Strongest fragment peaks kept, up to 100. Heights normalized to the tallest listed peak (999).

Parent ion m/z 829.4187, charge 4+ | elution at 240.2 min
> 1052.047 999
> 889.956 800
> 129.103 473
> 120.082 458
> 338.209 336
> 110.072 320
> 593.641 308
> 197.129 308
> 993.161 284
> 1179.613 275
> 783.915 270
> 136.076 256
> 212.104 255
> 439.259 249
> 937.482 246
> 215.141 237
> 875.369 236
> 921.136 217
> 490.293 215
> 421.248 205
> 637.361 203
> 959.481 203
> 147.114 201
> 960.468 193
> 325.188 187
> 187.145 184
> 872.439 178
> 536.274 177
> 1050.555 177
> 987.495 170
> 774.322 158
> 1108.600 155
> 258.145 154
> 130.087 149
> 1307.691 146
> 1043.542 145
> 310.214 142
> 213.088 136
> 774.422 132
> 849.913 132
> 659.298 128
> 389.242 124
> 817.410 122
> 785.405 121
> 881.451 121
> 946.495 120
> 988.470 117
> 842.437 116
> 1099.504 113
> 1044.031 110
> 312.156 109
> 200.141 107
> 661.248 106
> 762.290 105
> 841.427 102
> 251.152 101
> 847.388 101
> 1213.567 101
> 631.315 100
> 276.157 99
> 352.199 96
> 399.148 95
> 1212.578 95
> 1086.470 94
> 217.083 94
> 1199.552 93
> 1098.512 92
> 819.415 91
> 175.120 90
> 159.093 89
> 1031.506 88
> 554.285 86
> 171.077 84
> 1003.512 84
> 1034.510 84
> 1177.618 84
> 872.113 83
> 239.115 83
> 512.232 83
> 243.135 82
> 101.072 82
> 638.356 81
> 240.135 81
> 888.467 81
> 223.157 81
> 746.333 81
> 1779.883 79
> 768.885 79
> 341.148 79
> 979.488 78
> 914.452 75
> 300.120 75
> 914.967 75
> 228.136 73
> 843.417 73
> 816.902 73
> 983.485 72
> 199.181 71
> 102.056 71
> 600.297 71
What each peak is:
* 101.072 = Imm-Q
* 102.056 = Imm-E
* 110.072 = Imm-H
* 120.082 = Imm-F
* 129.103 = y1-H2O
* 130.087 = y1-NH3
* 136.076 = Imm-Y
* 147.114 = y1
* 187.145 = internal LT-CO
* 197.129 = a2
* 200.141 = internal AK
* 212.104 = internal PN
* 213.088 = internal PD
* 215.141 = internal LT
* 217.083 = internal TD
* 223.157 = internal HL-CO
* 228.136 = internal NL
* 239.115 = internal TH
* 243.135 = internal EI
* 251.152 = internal HL
* 258.145 = y2-H2O
* 276.157 = y2
* 300.120 = internal PDS
* 310.214 = a3
* 325.188 = internal LPN
* 338.209 = b3
* 352.199 = internal THL
* 389.242 = y3
* 399.148 = internal C(+57.02)TH
* 421.248 = b4-H2O
* 439.259 = b4
* 490.293 = y4
* 512.232 = internal C(+57.02)THL
* 536.274 = b5-H2O
* 554.285 = b5
* 593.641 = y15+++
* 637.361 = y5
* 768.885 = b13++
* 774.422 = y6
* 783.915 = y13++
* 817.410 = b14++
* 841.427 = y14++
* 872.113 = y22+++
* 872.439 = y22+++ iso1
* 881.451 = y15-NH3++
* 889.956 = y15++
* 921.136 = y23+++
* 937.482 = y7
* 946.495 = y16++
* 959.481 = y24+++
* 993.161 = y25+++
* 1003.512 = y17++
* 1043.542 = y18-NH3++
* 1050.555 = y8
* 1052.047 = y18++
* 1099.504 = b9
* 1108.600 = y19++
* 1179.613 = y9
* 1212.578 = b10
* 1307.691 = y10
Leading candidate: (-17.03)-QLLTDFC(+57.02)THLPNLPDSTAKEIYHFTLEK [99%]
Mods: cyclisation to pyroglutamate on the N-terminus and carbamidomethylation on C7
Elemental formula: C151H228N36O46S
Theoretical neutral mass: 3313.6329 Da
Error: +3.9 ppm
Share of listed intensity explained: 74%
Cleavages seen: 21 of 27
From protein: COP9 signalosome complex subunit 4 (COPS4, Q9BT78)
Residues the ladder does not order: Q1-L3, C7-H9, S16-A18

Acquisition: The sample was prepared from Homo sapiens. Sample conditions: material: cell line; strain: OVCA433. The sample was digested using trypsin. The spectra were recorded with HCD fragmentation.